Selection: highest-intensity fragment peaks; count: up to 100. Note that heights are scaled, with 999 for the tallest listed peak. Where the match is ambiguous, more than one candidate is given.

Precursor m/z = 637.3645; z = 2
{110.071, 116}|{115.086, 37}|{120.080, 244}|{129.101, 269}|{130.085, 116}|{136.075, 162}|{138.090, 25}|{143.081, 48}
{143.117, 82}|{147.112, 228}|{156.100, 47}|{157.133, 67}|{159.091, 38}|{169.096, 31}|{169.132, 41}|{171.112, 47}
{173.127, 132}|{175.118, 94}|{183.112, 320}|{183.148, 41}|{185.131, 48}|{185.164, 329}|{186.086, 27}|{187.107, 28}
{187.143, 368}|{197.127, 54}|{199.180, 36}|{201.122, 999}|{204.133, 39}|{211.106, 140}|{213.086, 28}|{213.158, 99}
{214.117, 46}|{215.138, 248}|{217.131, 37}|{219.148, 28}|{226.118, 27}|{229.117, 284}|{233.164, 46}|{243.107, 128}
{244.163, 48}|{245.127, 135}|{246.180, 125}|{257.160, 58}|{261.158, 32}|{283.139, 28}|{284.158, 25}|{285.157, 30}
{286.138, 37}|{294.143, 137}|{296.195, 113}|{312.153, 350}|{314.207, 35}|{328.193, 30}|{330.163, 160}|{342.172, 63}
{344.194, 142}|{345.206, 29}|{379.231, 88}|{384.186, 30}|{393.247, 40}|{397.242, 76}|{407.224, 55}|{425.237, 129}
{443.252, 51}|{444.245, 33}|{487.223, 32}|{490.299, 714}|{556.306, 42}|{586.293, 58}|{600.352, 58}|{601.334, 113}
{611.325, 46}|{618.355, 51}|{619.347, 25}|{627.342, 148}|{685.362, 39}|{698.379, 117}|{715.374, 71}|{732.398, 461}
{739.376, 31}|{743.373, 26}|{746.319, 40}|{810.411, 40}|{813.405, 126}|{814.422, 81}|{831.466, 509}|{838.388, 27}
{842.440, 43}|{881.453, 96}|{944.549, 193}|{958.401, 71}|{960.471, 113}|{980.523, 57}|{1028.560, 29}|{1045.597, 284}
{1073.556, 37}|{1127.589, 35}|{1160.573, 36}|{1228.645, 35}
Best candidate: EVTLVNQPFVK
Certainty: 99%
Mods: none; Molecular formula: C59H96N14O17; Theoretical neutral mass: 1272.7078 Da; Mass error: +5.2 ppm; Bond coverage: 9 of 10; Neutral mass: 1272.714 Da; Order not shown by the fragments: E1-V2
Assigned peaks: imm(F) at 120.080 | y1-H2O at 129.101 | y1-NH3 at 130.085 | y1 at 147.112 | internal LV-CO at 185.164 | internal TL-CO at 187.143 | internal TL-H2O at 197.127 | a2 at 201.122 | b2-H2O at 211.106 | internal LV at 213.158 | internal VN at 214.117 | internal TL at 215.138 | internal PF-CO at 217.131 | internal QP at 226.118 | b2 at 229.117 | internal NQ at 243.107 | internal PF at 245.127 | y2 at 246.180 | internal VTL-H2O at 296.195 | b3-H2O at 312.153 | internal VTL at 314.207 | b3 at 330.163 | internal VNQ at 342.172 | internal PFV at 344.194 | y3 at 393.247 | b4-H2O at 425.237 | b4 at 443.252 | y4 at 490.299 | y5-NH3 at 601.334 | y5 at 618.355 | y6-NH3 at 715.374 | y6 at 732.398 | y7 at 831.466 | y8 at 944.549 | y9 at 1045.597

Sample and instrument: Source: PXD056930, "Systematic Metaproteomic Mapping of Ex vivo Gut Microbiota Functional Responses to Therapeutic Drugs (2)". Conditions of this sample: organism: human gut metagenome; material: feces (ex vivo cultured gut microbiota). Protein digestion was performed with trypsin. Instrument and fragmentation method: Orbitrap Exploris 480, HCD.